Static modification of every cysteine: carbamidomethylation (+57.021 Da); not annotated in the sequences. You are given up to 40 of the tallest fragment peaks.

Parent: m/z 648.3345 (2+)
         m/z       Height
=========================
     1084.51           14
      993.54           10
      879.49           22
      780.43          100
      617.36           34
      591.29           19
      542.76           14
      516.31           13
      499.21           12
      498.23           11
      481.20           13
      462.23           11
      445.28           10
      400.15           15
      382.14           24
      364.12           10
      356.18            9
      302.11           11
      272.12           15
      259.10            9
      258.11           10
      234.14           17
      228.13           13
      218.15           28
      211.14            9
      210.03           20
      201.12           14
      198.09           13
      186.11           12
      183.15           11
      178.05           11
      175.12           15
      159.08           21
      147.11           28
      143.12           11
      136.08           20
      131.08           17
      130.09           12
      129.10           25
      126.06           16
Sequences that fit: {"GTGSNVYTANIAK": 0.99}
Mods: none
Formula: C55H90N16O20
Precursor mass error: +2.1 ppm
Matched intensity: 61%
Taxon: Porites lobata
Observed mass: 1294.654 Da
Cleavage: one end was not made by the enzyme
Residues whose order the peaks leave open: G1-T2, G3-S4, N10-I11
Fragment assignments: 780.43: y7 | 617.36: y6 | 218.15: y2 | 147.11: y1 | 129.10: y1-H2O | 879.49: y8 | 159.08: b2 | 136.08: Imm-Y | 131.08: a2 | 400.15: b5-NH3 | 201.12: y2-NH3 | 516.31: y5 | 228.13: int. NI | 198.09: b3-H2O | 130.09: y1-NH3 | 499.21: b6-NH3 | 498.23: b6-H2O | 445.28: y4 | 993.54: y9 | 259.10: int. GSN

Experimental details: Organism(s): Porites lobata. Sample details: material: coral fragment; extract: host S9 post-mitochondrial protein fraction, tryptic digest. The protein sample was treated with trypsin for digestion. Spectra from Q Exactive, fragmentation method HCD.